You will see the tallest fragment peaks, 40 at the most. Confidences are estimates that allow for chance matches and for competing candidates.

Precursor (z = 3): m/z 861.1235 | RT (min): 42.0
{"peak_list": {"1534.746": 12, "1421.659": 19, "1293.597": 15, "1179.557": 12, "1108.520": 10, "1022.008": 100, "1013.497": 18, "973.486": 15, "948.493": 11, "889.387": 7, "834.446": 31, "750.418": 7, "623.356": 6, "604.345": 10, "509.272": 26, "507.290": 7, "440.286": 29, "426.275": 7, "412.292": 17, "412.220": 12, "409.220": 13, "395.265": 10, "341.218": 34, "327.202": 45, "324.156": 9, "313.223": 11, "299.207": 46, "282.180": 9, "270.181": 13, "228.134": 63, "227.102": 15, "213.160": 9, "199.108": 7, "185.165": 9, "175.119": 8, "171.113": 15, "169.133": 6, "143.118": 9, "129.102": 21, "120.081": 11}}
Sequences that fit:
1) VAGVIVPPEGKIQNAC[Carbamidomethyl]NPNTIFSR: near certain
PTMs: carbamidomethylation on C16
Calculated mass: 2580.3482 Da
Matched intensity: 87%
Cleavages seen: 16 of 23
Peak labels:
120.081: imm(F)
143.118: a2+
171.113: b2+
175.119: y1+
185.165: internal-VI-CO
199.108: internal-PE-CO
213.160: internal-VI
227.102: internal-PE
228.134: b3+
270.181: internal-GVI
299.207: a4+
324.156: internal-PPE
327.202: b4+
341.218: internal-AGVI
409.220: y3+
412.220: internal-PEGK
412.292: a5+
440.286: b5+
509.272: internal-PPEGK
623.356: y5+
834.446: y7+
948.493: y8+
973.486: y17++
1013.497: y18-NH3++
1022.008: y18++
1108.520: y9+
1179.557: y10+
1293.597: y11+
1421.659: y12+
1534.746: y13+

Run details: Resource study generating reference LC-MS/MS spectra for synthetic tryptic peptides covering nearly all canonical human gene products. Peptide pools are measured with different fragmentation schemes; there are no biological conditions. Conditions of this sample: run type: standard. Note that fragmentation was by HCD. These are synthetic peptides, not a digest.